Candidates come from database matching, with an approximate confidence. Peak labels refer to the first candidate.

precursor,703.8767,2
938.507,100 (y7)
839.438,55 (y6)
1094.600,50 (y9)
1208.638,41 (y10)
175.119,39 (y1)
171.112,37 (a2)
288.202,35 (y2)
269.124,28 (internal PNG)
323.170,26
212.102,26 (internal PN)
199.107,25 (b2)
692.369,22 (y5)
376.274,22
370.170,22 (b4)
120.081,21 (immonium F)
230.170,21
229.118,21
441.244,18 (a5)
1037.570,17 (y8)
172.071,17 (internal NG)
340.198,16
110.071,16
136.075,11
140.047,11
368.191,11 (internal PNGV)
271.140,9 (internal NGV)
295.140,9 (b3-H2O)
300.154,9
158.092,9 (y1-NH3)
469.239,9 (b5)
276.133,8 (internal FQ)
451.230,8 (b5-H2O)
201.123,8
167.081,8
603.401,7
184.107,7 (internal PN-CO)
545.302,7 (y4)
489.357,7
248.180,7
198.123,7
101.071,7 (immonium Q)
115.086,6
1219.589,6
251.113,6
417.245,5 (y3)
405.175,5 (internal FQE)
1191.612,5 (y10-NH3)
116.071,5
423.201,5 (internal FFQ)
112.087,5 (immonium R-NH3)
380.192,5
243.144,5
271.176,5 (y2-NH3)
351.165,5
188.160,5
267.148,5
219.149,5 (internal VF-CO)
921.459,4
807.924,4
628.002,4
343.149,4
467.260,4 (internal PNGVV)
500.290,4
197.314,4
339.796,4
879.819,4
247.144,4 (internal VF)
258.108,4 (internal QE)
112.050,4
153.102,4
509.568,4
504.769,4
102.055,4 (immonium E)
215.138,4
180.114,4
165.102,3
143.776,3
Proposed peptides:
#1 TPNGVVFFQELR - near certain
Modified residues: none
Theoretical neutral mass: 1405.7354 Da
Explained intensity: 69%
Bond coverage: 10 of 11
From protein: Uncharacterized protein (NEMVEDRAFT_v1g199871, A7RNV2)
Protein positions: 291-302
Organism: Nematostella vectensis

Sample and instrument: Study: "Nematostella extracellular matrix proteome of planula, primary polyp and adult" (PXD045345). Sample source (organism): Nematostella vectensis. The sample: material: decellularized mesoglea (extracellular matrix). Enzyme used for proteolysis: trypsin. Mass spectrometer used: Q Exactive.